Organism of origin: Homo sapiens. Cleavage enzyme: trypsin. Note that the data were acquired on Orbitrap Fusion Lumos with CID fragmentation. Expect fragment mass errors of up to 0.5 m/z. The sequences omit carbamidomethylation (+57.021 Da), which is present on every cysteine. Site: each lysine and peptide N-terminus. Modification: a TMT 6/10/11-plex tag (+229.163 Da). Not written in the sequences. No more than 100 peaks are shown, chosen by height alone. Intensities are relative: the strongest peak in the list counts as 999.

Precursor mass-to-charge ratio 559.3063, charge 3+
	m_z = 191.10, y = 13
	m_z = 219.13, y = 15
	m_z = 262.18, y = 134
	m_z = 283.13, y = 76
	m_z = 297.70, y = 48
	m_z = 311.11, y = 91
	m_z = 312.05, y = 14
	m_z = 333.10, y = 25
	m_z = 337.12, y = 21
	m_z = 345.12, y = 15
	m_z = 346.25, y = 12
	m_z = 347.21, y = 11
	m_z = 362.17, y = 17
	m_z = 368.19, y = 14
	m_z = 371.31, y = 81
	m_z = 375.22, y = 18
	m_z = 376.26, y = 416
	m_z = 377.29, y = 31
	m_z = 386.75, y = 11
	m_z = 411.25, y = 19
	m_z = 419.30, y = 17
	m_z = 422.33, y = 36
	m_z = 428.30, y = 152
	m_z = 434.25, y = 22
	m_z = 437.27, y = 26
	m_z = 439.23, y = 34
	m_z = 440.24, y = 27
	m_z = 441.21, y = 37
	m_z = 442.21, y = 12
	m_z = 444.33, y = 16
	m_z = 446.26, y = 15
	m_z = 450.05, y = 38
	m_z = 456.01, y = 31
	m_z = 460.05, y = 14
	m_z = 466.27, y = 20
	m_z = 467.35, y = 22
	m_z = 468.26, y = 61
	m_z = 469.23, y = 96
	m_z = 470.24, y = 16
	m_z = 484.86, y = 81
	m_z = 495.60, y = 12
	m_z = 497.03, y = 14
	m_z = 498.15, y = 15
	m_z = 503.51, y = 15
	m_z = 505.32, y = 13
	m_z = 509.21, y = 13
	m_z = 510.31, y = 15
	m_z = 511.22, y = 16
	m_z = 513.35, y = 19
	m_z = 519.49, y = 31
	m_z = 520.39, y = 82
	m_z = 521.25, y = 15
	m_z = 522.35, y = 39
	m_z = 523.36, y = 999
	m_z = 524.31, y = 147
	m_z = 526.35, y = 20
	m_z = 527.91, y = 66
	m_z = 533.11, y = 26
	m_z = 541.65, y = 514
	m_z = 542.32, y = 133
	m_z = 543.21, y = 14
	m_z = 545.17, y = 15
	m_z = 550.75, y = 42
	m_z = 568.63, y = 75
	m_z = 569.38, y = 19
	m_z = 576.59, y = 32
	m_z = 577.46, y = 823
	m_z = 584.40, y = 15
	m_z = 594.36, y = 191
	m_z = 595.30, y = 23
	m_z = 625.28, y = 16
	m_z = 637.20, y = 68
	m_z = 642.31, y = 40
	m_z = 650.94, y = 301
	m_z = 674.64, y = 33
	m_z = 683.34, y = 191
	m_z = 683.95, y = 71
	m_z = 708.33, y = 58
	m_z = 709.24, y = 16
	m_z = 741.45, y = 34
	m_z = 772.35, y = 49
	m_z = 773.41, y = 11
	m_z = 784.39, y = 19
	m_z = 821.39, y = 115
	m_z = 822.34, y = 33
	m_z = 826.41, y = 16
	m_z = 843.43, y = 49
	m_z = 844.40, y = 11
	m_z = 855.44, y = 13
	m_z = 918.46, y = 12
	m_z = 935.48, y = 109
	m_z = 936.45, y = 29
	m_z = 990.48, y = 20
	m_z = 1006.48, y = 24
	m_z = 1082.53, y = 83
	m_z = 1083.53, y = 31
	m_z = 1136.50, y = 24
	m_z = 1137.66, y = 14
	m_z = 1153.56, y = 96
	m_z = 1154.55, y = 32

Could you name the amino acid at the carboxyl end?
Lysine, K.

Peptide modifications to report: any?
No, there is none to report.

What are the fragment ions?
297.70 y3++, 376.26 y1+, 377.29 y1+ isotope, 522.35 b2+, 523.36 y2+, 524.31 y2+ isotope, 541.65 b6++, 577.46 b7++, 594.36 y3+, 595.30 y3+ isotope, 650.94 b8++, 821.39 b4-NH3+ or y5-NH3+, 1082.53 b6+, 1083.53 b6+ isotope, 1136.50 b7-NH3+, 1137.66 b7-NH3+ isotope, 1153.56 b7+

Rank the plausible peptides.
YERCLMAFK - high, 90%

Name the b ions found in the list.
b2, b6, b7 and b8.

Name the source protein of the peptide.
F-box and WD repeat domain containing protein 10B (FBXW10B, O95170), residues 605 to 613; it is shared, with other genes numbering 1.